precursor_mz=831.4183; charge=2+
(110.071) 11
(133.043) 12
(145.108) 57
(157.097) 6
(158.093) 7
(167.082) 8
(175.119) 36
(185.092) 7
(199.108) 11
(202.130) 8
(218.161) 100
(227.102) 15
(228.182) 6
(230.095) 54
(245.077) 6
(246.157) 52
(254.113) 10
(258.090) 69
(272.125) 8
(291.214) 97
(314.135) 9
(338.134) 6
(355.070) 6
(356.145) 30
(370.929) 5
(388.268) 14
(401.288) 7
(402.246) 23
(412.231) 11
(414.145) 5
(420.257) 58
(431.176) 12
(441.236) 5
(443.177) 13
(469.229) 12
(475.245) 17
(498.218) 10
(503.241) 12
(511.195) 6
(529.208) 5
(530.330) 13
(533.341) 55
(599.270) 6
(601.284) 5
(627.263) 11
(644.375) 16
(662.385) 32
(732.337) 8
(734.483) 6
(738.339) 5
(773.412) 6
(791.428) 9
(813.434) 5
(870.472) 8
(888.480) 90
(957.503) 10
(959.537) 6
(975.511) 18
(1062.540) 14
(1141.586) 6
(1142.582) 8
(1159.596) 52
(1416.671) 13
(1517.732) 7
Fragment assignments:
291.214,y1 +K(itraq4)
420.257,y2 +E
533.341,y3 +L
662.385,y4 +E
791.428,y5 +E
888.480,y6 +P
975.511,y7 +S
1062.540,y8 +S
1159.596,y9 +P
1416.671,y11 +PC(cam)
246.157,b1 +(itraq4)-T
503.241,b3 +PC(cam)
402.246,y2-H2O
644.375,y4-H2O
773.412,y5-H2O
870.472,y6-H2O
957.503,y7-H2O
1141.586,y9-H2O
218.161,a1
475.245,a3
157.097,internal PS-CO
167.082,internal PS-H2O
185.092,internal PS
199.108,internal PE-CO
227.102,internal PE
230.095,internal PC(cam)-CO
254.113,internal PSS-H2O
258.090,internal PC(cam)
272.125,internal PSS
314.135,internal SPE
338.134,internal PEE-H2O
356.145,internal PEE
443.177,internal SPEE
469.229,internal PEEL
498.218,internal PSSPE
529.208,internal PC(cam)PSS
627.263,internal PSSPEE
133.043,imm(C(cam))
145.108,cleaved tag
Likeliest peptide: (itraq4)-TPC(cam)PSSPEELEK(itraq4)
Probability: 99%
Lower-ranked matches: -
Modified residues: an iTRAQ 4-plex tag on the N-terminus, carbamidomethylation on C3 and an iTRAQ 4-plex tag on K12
Molecular formula: C65[13C]6H116N16[15N]2O25S
Theoretical neutral mass: 1660.8222 Da
Backbone bonds with an ion: 10 of 11
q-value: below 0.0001
Species: Mus musculus

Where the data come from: The sample comes from Mus musculus. Sample conditions: material: sperm; itraq mix: Cmtm4 knockout and wild type. Protease used: trypsin. The data come from Q Exactive.